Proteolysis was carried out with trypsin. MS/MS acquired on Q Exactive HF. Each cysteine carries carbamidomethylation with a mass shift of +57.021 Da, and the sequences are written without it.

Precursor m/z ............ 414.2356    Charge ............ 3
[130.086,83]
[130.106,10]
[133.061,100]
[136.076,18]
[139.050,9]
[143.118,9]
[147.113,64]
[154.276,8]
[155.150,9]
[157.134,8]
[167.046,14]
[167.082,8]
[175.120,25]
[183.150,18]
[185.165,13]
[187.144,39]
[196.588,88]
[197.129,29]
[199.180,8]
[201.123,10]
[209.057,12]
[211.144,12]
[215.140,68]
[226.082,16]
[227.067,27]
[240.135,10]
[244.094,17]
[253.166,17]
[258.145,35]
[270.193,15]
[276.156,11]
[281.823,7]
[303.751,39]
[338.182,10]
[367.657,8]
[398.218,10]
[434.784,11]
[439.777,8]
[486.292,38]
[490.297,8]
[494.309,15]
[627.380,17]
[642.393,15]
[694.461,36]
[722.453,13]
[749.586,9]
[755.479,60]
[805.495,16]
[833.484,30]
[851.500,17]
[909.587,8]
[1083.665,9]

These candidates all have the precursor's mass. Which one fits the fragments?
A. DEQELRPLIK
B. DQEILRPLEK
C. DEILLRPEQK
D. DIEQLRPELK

Select B (DQEILRPLEK). A count of matched b and y ions gives 3 for A, 7 for B, 1 for C and 4 for D.

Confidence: 99%
Ion assignments: 130.086 -> y1-NH3+, 147.113 -> y1+, 755.479 -> y6+, 486.292 -> y4+, 258.145 -> y2-H2O+, 227.067 -> b2-NH3+, 244.094 -> b2+, 226.082 -> b2-H2O+, 642.393 -> y5+, 434.784 -> y7++, 276.156 -> y2+, 490.297 -> y8-H2O++